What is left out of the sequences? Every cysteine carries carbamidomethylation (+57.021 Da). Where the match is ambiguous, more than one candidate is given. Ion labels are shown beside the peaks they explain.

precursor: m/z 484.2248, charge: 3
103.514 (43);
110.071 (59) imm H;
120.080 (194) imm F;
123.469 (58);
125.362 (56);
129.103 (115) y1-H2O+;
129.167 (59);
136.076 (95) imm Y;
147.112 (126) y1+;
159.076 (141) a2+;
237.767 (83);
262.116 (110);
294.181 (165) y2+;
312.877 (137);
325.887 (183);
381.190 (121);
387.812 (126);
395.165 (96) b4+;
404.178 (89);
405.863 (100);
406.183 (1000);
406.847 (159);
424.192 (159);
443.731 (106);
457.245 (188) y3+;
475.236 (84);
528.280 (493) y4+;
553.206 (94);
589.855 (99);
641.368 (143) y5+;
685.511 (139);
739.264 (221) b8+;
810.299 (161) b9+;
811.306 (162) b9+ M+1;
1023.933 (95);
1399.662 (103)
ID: DAAHDGGDAIAYFK [0.99]
Mods: none
Molecular formula: C64H91N17O22
Calculated monoisotopic mass: 1449.6525 Da
Backbone bonds with an ion: 7 of 13
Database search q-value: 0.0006
Protein: Flagellar filament outer layer protein (flaA, Q73M00)
Residues: 264-277
Protein's organism: Treponema denticola

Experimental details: Peptides were produced with trypsin as the protease. These spectra were measured on LTQ Orbitrap. Multiply charged fragments may be listed at their singly charged m/z, since the data were charge-deconvoluted.